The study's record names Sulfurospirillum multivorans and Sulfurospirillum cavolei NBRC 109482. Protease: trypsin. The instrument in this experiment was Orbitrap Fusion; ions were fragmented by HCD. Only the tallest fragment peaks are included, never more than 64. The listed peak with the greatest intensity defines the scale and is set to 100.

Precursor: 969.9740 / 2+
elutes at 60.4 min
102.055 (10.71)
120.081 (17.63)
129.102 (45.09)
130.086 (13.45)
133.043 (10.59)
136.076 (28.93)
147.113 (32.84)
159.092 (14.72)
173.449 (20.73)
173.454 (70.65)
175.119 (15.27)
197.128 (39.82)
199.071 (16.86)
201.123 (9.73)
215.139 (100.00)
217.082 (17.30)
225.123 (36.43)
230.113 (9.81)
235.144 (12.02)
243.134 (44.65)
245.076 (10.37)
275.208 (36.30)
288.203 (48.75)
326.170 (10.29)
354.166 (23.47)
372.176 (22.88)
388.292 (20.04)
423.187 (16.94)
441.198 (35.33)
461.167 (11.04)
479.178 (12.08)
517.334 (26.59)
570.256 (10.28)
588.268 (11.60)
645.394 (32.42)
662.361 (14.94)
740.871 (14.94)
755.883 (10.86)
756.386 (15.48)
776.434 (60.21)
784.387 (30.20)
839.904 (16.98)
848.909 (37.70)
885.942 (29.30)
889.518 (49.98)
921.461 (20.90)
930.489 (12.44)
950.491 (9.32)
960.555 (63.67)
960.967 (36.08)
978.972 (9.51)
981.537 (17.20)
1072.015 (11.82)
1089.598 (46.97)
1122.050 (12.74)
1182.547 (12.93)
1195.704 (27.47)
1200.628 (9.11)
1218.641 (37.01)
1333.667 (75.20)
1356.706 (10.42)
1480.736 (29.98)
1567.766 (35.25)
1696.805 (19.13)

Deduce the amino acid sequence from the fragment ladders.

With a charge of 2+, the precursor at m/z 969.9740 amounts to 1937.933 Da as a neutral molecule.

Series: y; read from: C-terminus; start: water plus a proton (19.018):
y1 147.113: +128.095 = K
y2 275.208: +128.095 = K
y3 388.292: +113.084 = L/I
y4 517.334: +129.042 = E
y5 645.394: +128.060 = Q
y6 776.434: +131.040 = M
y7 889.518: +113.084 = L/I
y8 960.555: +71.037 = A
y9 1089.598: +129.043 = E
y10 1218.641: +129.043 = E
y11 1333.667: +115.026 = D
y12 1480.736: +147.069 = F
y13 1567.766: +87.030 = S
y14 1696.805: +129.039 = E
Whole peptide (MH+) minus the last y ion: 242.14 = a gap that fits E + L/I, or K + N (order open)

For the b series, read from the N-terminus and start from a proton (1.007):
b2 243.134: +242.127 = a gap that fits E + L/I, or K + N (order open)
b3 372.176: +129.042 = E

Reading, N- to C-terminus: {242.127}ESFDEEALMQELKK (unresolved stretches are given as masses). L is written for L/I.

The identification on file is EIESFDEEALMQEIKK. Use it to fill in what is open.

242.127 Da is EI, whose residues add up to 242.127.
The peptide's calculated mass is 1937.929 Da.

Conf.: 99%
Annotation: 147.113 [y_1], 275.208 [y_2], 388.292 [y_3], 517.334 [y_4], 645.394 [y_5], 776.434 [y_6], 889.518 [y_7], 960.555 [y_8], 1089.598 [y_9], 1218.641 [y_10], 1333.667 [y_11], 1480.736 [y_12], 740.871 [y_12^2], 1567.766 [y_13], 784.387 [y_13^2], 1696.805 [y_14], 848.909 [y_14^2], 243.134 [b_2], 372.176 [b_3], 129.102 [y_1-H2O], 130.086 [y_1-NH3], 1200.628 [y_10-H2O], 839.904 [y_14-H2O^2], 225.123 [b_2-H2O], 354.166 [b_3-H2O], 441.198 [b_4-H2O], 588.268 [b_5-H2O], 102.055 [a_1], 215.139 [a_2], 960.967 [parent-H2O^2], 199.071 [internal ES-H2O], 217.082 [internal ES], 245.076 [internal DE], 479.178 [internal ESFD], 120.081 [imm F]